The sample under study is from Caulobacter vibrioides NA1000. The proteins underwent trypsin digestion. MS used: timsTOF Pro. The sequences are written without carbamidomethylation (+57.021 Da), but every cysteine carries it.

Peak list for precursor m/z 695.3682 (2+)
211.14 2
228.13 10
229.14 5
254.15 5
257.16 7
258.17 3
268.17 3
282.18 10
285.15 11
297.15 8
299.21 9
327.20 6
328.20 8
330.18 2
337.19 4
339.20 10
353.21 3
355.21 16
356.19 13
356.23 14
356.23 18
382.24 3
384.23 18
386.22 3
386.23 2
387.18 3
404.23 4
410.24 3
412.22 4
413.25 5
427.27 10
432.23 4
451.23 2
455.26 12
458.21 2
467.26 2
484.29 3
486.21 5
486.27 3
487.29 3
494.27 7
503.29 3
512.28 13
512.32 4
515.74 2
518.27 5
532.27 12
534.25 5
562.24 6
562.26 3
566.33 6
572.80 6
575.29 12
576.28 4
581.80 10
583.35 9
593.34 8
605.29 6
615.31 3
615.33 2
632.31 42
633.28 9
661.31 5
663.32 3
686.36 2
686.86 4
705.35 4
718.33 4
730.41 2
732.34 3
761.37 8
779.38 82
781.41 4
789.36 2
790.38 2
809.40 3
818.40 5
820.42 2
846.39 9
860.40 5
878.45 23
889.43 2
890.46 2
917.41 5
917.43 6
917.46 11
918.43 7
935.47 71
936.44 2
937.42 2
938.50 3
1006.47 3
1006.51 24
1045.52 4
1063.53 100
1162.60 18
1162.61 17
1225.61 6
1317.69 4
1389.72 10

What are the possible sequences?
AGVVGAGVFGGYHAK [very high, 99%]

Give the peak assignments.
228.13	b3
285.15	internal VGAG
299.21	a4
327.20	b4
355.21	y3
356.23	a5
384.23	b5
455.26	b6
494.27	b7-H2O
512.28	b7
518.27	y4
532.27	y11++
575.29	y5
581.80	y12++
593.34	b8-H2O
632.31	y6
686.36	prec-H2O++
686.86	prec-H2O++ M+1
779.38	y7
878.45	y8
935.47	y9
1006.51	y10
1063.53	y11
1162.60	y12
1225.61	b14-H2O
1389.72	prec

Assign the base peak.
The peak at m/z 1063.53 is y11: the last 11 residues (GAGVFGGYHAK), charge 1+.